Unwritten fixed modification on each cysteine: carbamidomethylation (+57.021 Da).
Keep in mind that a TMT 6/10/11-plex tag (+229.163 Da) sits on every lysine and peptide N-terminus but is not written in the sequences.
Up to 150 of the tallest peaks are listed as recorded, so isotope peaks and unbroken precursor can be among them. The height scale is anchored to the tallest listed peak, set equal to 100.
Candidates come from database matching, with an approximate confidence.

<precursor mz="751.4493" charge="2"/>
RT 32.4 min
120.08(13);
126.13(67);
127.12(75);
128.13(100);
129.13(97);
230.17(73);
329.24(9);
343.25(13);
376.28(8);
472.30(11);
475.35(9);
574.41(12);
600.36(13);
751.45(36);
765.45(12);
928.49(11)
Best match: LEQVNDVVK
Confidence: high, 99%
Modified residues: only the fixed ones
Formula: C61[13C]8H118N14[15N]2O20
Monoisotopic mass: 1500.8917 Da
Error: -5.1 ppm
Bond coverage: 6 of 8
Protein match: Alcohol dehydrogenase 8b isoform X1 (adh8b, A0AC58H0Q9)
Residues: 352-360
Species: Danio rerio
Precursor neutral mass: 1500.884 Da
Order not shown by the fragments: V4-D6
Fragment assignments: 128.13 is tag reporter | 129.13 is tag reporter | 127.12 is tag reporter | 230.17 is cleaved tag | 126.13 is tag reporter | 751.45 is parent^2+ | 343.25 is b1 | 600.36 is b3 | 574.41 is y3 | 928.49 is b6 | 472.30 is b2 | 475.35 is y2 | 376.28 is y1

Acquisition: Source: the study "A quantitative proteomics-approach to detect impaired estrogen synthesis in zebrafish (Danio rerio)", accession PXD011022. The sample under study is from Danio rerio. The sample: material: liver; time: 21 days exposure. The protease here was trypsin. Mass spectrometer: Q Exactive.